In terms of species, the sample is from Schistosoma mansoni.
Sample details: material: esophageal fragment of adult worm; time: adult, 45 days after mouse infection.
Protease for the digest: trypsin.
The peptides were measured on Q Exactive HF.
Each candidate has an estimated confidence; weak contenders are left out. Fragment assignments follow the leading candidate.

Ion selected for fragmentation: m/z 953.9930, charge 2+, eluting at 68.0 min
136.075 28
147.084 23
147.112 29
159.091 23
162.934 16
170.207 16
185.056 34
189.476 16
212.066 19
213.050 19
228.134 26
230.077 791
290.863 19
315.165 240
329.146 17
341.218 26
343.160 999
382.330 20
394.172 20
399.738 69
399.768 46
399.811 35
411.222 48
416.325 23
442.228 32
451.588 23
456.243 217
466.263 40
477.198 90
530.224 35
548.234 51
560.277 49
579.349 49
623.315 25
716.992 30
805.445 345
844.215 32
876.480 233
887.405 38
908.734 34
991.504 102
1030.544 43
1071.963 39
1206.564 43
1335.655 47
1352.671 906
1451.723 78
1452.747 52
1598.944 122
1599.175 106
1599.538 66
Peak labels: {"immonium Y": 136.075, "y1+": 147.112, "b2-H2O+": 212.066, "b2-NH3+": 213.050, "internal NI": 228.134, "b2+": 230.077, "a3+": 315.165, "internal NII": 341.218, "b3+": 343.160, "internal APEL": 411.222, "b4+": 456.243, "y4+": 466.263, "internal PTYD": 477.198, "internal PTYDA": 548.234, "y5+": 579.349, "y7+": 805.445, "y8+": 876.480, "y9+": 991.504, "y12-NH3+": 1335.655, "y12+": 1352.671}
Peptide matches:
  DNIIVPTYDAPELGYVK, secure
Share of listed intensity explained: 78%
Cleavages seen: 10 of 16
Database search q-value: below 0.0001
Source protein: Nuclear protein localization, putative (C4Q7T4)
Residues: 409-425
Protein's organism: Schistosoma mansoni
Measured neutral mass: 1905.971 Da